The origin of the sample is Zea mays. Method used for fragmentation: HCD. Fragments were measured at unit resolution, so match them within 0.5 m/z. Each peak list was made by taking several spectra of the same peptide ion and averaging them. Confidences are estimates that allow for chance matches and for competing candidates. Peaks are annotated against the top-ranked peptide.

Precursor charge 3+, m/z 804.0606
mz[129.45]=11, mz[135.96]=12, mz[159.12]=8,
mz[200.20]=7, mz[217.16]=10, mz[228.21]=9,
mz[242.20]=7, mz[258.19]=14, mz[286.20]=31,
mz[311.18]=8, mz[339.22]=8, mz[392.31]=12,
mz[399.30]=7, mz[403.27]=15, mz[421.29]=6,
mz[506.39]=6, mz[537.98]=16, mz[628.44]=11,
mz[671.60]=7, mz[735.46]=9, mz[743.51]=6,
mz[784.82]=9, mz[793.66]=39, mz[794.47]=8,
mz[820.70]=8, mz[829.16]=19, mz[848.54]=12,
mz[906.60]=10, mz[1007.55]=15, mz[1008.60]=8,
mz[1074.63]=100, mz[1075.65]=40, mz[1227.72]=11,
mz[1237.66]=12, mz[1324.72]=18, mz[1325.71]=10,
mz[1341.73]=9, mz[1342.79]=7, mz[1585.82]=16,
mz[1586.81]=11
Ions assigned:
392.31 y_4
628.44 y_6 +HV
743.51 y_7 +D
906.60 y_8 +Y
1007.55 y_9 +T
1227.72 y_11 +GY
1341.73 y_12 +N
1585.82 y_14 +PF
793.66 y_14++
829.16 y_15++ +A
286.20 b_3 +DGL
399.30 b_4 +L
200.20 b_4++
1324.72 y_12-NH3
820.70 y_15-NH3++
258.19 a_3
135.96 immonium Y
1008.60 y_9 isotope
1325.71 y_12-NH3 isotope
1342.79 y_12 isotope
1586.81 y_14 isotope
Sequence: DGLLQAGVAPFNGYTYDHVSGTK (0.99)
Molecular formula: C108H160N28O35
Theoretical neutral mass: 2409.1601 Da
Matched intensity: 48%
Stretches of unproven order: D1-L3, Q5-V8, P10-F11, G13-Y14, H18-V19, S20-K23